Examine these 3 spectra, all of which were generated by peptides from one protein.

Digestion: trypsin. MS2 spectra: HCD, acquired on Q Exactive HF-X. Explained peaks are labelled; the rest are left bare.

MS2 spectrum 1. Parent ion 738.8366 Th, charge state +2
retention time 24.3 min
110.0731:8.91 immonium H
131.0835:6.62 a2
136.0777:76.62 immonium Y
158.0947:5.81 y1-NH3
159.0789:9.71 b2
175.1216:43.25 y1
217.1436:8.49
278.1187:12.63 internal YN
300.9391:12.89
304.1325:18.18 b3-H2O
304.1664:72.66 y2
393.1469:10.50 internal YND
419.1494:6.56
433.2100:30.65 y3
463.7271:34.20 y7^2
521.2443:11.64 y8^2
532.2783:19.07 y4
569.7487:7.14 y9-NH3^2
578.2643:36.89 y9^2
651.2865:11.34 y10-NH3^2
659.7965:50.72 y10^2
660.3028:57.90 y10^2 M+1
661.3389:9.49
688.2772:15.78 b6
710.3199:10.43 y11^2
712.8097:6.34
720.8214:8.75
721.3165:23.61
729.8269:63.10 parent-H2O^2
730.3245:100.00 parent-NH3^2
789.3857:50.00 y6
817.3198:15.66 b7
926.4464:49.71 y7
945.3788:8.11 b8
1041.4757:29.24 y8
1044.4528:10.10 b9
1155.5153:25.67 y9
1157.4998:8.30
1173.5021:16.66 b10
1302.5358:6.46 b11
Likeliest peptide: GTYNDHEQVEER (confidence 99%)

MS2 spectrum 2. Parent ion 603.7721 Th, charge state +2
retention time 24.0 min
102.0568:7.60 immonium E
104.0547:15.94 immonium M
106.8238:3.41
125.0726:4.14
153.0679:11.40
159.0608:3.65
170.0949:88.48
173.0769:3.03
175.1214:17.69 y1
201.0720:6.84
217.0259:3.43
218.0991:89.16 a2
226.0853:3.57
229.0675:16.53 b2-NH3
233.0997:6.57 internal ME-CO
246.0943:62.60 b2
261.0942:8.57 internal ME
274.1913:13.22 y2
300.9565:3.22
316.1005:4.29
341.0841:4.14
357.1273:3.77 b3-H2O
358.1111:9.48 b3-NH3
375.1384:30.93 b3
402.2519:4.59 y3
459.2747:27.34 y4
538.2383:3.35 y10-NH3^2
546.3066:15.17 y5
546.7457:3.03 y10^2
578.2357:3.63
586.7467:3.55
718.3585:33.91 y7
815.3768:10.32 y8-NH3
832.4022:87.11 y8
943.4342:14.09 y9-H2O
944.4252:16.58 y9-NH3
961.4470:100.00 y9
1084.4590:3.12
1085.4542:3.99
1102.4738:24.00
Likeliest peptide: NMENN(+0.98)GSGQVR (confidence 95%)

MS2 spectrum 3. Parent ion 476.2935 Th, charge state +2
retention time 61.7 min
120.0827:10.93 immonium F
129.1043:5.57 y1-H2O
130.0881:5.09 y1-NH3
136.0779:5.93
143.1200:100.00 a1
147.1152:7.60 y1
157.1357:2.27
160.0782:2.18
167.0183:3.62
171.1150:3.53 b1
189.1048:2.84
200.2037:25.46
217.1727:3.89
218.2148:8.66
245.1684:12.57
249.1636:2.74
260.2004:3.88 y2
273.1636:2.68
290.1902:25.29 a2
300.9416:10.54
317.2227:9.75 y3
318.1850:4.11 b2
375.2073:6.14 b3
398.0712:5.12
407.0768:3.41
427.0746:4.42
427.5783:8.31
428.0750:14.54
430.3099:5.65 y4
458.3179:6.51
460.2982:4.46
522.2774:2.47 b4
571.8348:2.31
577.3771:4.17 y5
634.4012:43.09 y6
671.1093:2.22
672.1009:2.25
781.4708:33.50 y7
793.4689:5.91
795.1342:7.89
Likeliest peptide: (+57.02)-LFGFLGLK (confidence 85%)

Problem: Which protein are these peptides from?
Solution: Large ribosomal subunit assembly factor BipA (typA, A0A1D2L7H3, Brochothrix thermosphacta).

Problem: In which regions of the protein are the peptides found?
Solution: GTYNDHEQVEER (32-43), LFGFLGLK (258-265), NMENNGSGQVR (432-442).

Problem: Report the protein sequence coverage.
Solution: 31 of 609 residues covered (5%).